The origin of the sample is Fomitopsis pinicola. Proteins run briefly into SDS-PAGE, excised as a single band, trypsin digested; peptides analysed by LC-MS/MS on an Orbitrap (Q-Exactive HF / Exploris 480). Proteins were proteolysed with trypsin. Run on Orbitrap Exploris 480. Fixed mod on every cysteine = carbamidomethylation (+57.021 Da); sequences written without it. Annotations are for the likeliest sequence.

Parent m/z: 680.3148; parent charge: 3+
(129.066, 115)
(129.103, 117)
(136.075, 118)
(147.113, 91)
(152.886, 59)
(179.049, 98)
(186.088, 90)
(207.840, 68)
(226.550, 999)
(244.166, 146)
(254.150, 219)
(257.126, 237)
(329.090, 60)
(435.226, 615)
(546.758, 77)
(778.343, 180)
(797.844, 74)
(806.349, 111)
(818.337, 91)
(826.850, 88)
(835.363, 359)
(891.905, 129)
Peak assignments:
129.066	b2
129.103	y1-H2O
136.075	immonium Y
147.113	y1
244.166	y2
257.126	b3
778.343	y14++
826.850	y15-NH3++
835.363	y15++
891.905	y16++
Peptide candidates:
1) AGQINGYAGDVWNVQPSPK + a calcium ion in place of two protons (+37.947 Da) (site open) - weak
Neutral mass: 2037.923 Da